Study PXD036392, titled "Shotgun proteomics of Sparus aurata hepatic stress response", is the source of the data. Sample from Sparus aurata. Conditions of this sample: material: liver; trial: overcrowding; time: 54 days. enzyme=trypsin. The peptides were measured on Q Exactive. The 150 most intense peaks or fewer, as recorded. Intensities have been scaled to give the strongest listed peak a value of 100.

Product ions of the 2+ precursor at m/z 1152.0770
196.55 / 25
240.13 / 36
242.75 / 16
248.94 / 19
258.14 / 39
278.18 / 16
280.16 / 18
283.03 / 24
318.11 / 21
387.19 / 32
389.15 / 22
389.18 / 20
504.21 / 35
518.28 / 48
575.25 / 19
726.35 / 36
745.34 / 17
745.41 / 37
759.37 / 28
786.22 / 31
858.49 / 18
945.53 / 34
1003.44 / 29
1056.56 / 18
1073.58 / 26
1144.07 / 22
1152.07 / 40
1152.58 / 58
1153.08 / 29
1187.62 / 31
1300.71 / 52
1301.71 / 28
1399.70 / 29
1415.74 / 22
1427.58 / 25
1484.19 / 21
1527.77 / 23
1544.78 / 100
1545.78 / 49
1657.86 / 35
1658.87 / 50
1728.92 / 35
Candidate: EKMDAAIEDLNQSLNLLEEK
Est. probability: 0.99
Molecular formula: C97H163N25O37S | Share of listed intensity explained: 77% | Bond coverage: 14 of 19 | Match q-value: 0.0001 | Protein: glutathione transferase (gstt1a, A0A671X715) | Organism: Sparus aurata
Peak annotations: 240.13 (b2-H2O) | 258.14 (b2) | 318.11 (internal MDA) | 387.19 (y3-H2O) | 389.15 (internal MDAA) | 389.18 (b3) | 504.21 (b4) | 518.28 (y4) | 575.25 (b5) | 745.41 (y6) | 759.37 (b7) | 858.49 (y7) | 945.53 (y8) | 1003.44 (b9) | 1056.56 (y9-NH3) | 1073.58 (y9) | 1152.07 (p 2+) | 1152.58 (p 2+ 13C) | 1153.08 (p 2+ 13C2) | 1187.62 (y10) | 1300.71 (y11) | 1301.71 (y11 13C) | 1415.74 (y12) | 1527.77 (y13-NH3) | 1544.78 (y13) | 1545.78 (y13 13C) | 1657.86 (y14) | 1658.87 (y14 13C) | 1728.92 (y15)